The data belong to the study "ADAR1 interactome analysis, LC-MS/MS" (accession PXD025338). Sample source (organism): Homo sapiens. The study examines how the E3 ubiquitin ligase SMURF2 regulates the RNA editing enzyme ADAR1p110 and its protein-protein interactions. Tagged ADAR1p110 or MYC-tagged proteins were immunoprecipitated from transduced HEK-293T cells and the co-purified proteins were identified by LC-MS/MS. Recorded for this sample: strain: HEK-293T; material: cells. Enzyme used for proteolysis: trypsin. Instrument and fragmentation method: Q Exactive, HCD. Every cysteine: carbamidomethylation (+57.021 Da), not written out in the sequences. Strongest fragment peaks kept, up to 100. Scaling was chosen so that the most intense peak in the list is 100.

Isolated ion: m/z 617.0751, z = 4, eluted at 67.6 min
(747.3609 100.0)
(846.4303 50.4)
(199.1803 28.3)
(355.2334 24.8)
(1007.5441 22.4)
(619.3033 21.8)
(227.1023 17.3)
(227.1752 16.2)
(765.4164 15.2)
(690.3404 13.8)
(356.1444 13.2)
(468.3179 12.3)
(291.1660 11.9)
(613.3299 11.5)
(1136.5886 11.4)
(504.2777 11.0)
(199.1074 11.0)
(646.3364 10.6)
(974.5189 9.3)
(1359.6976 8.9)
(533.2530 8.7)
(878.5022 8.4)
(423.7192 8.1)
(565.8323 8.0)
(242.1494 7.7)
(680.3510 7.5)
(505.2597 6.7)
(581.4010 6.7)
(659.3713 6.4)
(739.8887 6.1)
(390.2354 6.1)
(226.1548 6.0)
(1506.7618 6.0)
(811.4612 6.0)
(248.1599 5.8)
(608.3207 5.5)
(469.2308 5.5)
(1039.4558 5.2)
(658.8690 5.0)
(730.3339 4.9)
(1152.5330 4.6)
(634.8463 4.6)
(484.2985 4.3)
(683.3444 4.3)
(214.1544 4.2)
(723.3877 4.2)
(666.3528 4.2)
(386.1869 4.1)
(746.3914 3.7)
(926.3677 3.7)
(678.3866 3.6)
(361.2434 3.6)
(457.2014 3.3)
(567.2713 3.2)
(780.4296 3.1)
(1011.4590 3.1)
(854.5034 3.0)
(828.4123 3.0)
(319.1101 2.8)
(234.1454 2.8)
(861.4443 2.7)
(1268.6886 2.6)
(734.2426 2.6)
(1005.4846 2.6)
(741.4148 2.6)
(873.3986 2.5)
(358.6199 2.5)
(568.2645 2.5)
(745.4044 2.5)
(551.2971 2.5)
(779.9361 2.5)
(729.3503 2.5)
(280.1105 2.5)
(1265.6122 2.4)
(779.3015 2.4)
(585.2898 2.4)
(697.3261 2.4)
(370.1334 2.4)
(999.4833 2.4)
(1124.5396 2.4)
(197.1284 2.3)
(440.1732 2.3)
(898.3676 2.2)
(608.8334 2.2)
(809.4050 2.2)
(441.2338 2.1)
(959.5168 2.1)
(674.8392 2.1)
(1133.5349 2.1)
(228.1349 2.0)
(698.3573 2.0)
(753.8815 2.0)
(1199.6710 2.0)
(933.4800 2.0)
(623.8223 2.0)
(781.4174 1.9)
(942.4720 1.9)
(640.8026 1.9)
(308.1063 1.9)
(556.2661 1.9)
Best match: IIQLLDDYPKCFIVGADNVGSK
ID confidence: 99%
Calculated mass: 2464.2672 Da | Precursor mass error: +1.7 ppm | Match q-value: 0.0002 | Residues the ladder does not order: P9-K10, S21-K22
Fragment ions: 199.1803 a2, 214.1544 internal IQ-CO, 226.1548 internal PK, 227.1752 b2, 228.1349 internal VGA, 234.1454 y2, 242.1494 internal IQ, 280.1105 internal CF-CO, 291.1660 y3, 308.1063 internal CF, 355.2334 b3, 386.1869 internal PKC, 390.2354 y4, 423.7192 y9^2+, 468.3179 b4, 504.2777 y5, 533.2530 internal PKCF, 581.4010 b5, 619.3033 y6, 646.3364 internal PKCFI, 680.3510 b11^2+, 690.3404 y7, 729.3503 y8-H2O, 730.3339 y8-NH3, 745.4044 internal PKCFIV, 746.3914 y14^2+, 747.3609 y8, 753.8815 b12^2+, 811.4612 b7, 828.4123 y9-H2O, 846.4303 y9, 959.5168 y10, 974.5189 b8, 999.4833 y18^2+, 1199.6710 b10, 1359.6976 b11, 1506.7618 b12